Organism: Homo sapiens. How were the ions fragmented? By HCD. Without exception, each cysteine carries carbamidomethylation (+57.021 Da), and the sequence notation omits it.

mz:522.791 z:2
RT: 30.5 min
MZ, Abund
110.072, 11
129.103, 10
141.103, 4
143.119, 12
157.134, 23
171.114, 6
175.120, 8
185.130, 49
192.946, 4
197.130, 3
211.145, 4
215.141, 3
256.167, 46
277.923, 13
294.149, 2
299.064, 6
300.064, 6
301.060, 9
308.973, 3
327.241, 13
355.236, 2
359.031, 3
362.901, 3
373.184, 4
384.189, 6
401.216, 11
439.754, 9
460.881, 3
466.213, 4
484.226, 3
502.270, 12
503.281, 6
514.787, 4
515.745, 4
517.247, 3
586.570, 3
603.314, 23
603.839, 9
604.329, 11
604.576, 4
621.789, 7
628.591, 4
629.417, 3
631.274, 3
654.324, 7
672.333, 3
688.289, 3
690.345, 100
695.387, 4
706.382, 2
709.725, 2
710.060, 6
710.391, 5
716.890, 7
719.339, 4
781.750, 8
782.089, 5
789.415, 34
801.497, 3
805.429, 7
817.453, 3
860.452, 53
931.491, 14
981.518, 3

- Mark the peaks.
  175.120 y1; 401.216 y3; 502.270 y4; 603.314 y5; 690.345 y6; 789.415 y7; 860.452 y8; 931.491 y9; 185.130 b2; 256.167 b3; 355.236 b4; 384.189 y3-NH3; 672.333 y6-H2O; 157.134 a2; 327.241 a4; 143.119 AV-CO internal; 171.114 AV internal

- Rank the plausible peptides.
  LAAVSTTPER [99%]

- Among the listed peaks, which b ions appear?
  b2, b3 and b4.